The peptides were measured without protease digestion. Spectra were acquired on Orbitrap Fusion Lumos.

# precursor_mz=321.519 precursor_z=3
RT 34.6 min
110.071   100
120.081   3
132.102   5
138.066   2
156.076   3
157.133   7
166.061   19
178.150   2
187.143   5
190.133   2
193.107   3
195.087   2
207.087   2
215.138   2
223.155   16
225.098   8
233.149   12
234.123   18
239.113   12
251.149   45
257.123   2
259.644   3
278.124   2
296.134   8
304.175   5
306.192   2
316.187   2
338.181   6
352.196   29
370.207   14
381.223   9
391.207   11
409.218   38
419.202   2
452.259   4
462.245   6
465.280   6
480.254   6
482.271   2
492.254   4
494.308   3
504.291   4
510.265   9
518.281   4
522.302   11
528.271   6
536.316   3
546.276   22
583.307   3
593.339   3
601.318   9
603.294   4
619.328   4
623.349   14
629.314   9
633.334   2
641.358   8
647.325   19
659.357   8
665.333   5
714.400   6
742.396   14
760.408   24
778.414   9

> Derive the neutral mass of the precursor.
961.535 Da, i.e. (m/z − 1.00728) × 3.

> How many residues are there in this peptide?
It has 9 residues.

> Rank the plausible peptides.
ALHSAIHTI
Confidence in the match: very high
Also possible: -

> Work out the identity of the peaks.
110.071 (Imm-H) | 132.102 (y1) | 157.133 (a2) | 207.087 (int(HS-H2O)) | 215.138 (y2-H2O) | 223.155 (int(LH-CO)) | 225.098 (int(HS)) | 233.149 (y2) | 239.113 (int(HT)) | 251.149 (int(LH)) | 278.124 (int(HSA-H2O)) | 296.134 (int(HSA)) | 304.175 (b3-H2O) | 338.181 (int(LHS)) | 352.196 (y3-H2O) | 370.207 (y3) | 381.223 (a4) | 391.207 (b4-H2O) | 409.218 (b4) | 452.259 (a5) | 462.245 (b5-H2O) | 465.280 (y4-H2O) | 480.254 (b5) | 536.316 (y5-H2O) | 593.339 (b6) | 623.349 (y6-H2O) | 641.358 (y6) | 760.408 (y7-H2O) | 778.414 (y7)